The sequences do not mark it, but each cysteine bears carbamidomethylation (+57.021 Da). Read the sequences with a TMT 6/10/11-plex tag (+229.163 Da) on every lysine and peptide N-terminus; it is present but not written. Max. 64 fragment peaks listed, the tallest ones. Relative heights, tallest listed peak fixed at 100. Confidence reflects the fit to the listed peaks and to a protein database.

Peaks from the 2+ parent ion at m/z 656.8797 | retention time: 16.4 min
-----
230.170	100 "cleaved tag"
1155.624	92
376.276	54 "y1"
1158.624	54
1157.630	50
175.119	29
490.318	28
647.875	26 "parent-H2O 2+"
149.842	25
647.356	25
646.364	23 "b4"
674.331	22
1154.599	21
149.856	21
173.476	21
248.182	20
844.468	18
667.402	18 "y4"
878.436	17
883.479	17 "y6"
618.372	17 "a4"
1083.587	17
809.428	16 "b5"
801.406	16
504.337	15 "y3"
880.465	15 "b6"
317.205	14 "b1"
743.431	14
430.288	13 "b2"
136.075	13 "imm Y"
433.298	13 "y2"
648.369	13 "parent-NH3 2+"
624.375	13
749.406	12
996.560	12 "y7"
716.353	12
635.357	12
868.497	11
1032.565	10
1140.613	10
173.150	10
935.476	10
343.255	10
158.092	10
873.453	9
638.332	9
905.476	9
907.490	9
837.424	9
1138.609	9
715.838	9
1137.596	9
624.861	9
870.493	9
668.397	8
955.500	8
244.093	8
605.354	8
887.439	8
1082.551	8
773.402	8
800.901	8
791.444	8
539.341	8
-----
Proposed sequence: SLSEYAGK [very strong]
Molecular formula: C53[13C]8H99N11[15N]2O18
Calculated monoisotopic mass: 1311.7440 Da
Explained intensity: 33%
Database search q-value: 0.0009
Precursor neutral mass: 1311.745 Da
Residues whose order the peaks leave open: S3-E4

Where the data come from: The sample analysed here came from Chlamydomonas reinhardtii. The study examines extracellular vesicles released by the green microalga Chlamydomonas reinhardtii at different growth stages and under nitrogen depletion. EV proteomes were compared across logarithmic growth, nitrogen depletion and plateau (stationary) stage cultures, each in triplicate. Recorded for this sample: material: extracellular vesicles from culture medium. Protease: trypsin. Data were collected with HCD fragmentation on Orbitrap Fusion.